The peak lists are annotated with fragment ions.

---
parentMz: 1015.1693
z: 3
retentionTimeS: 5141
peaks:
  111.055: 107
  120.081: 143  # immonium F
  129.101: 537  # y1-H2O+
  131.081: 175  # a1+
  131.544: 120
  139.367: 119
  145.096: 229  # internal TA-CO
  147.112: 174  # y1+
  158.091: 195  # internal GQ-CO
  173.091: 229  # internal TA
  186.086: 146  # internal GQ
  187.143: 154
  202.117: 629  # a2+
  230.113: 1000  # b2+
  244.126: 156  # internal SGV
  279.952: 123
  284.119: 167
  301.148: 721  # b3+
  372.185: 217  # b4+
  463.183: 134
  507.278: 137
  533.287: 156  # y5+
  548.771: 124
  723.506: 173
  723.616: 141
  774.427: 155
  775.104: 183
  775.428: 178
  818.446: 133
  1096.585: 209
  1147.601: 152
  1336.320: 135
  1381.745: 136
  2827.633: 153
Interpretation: [Carbamidomethyl]-TAAASEYTLGQEITAEAFESGVKVDVTAK [less likely]

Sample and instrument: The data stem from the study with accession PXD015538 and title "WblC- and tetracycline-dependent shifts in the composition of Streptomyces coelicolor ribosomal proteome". The specimen is from Streptomyces coelicolor A3(2). Conditions of this sample: strain: A3(2); material: 70S ribosome fraction; genotype: wild type; treatment: untreated. For digestion, trypsin was used. Instrument: Q Exactive, HCD.